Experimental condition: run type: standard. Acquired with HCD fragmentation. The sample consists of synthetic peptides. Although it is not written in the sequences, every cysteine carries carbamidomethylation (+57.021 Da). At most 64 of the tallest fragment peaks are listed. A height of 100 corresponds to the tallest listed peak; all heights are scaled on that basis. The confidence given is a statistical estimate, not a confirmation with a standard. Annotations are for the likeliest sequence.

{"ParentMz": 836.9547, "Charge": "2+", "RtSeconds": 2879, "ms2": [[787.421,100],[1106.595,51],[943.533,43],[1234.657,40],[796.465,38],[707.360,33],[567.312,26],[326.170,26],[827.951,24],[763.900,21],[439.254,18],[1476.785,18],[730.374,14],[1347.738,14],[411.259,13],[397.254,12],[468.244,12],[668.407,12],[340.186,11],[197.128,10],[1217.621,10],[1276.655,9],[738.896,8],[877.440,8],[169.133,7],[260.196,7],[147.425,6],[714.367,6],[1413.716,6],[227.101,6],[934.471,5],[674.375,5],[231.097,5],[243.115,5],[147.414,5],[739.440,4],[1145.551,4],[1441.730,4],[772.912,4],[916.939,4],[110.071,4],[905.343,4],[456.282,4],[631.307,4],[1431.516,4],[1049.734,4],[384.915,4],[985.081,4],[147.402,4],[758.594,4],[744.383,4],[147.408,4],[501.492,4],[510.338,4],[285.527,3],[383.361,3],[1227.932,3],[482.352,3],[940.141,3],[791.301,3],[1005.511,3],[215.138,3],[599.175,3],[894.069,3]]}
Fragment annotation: 260.196 -> y2 | 397.254 -> y3 | 510.338 -> y4 | 668.407 -> y6 | 739.440 -> y7 | 796.465 -> y8 | 943.533 -> y9 | 1106.595 -> y10 | 1234.657 -> y11 | 1347.738 -> y12 | 674.375 -> y12(2+) | 1476.785 -> y13 | 738.896 -> y13(2+) | 787.421 -> y14(2+) | 197.128 -> b2 | 326.170 -> b3 | 439.254 -> b4 | 567.312 -> b5 | 730.374 -> b6 | 877.440 -> b7 | 934.471 -> b8 | 1276.655 -> b12 | 1413.716 -> b13 | 707.360 -> b13(2+) | 763.900 -> b14(2+) | 1217.621 -> y11-17 | 1145.551 -> b11-18 | 169.133 -> a2 | 411.259 -> a4 | 827.951 -> p-18(2+) | 227.101 -> internal PE | 340.186 -> internal PEI | 468.244 -> internal PEIQ | 631.307 -> internal PEIQY | 110.071 -> imm. H
Ranked matches: {"VPEIQYFGASALHIK": "99%"}
Mods: none
Error: -2.1 ppm
Intensity explained: 85%
Neutral mass: 1671.895 Da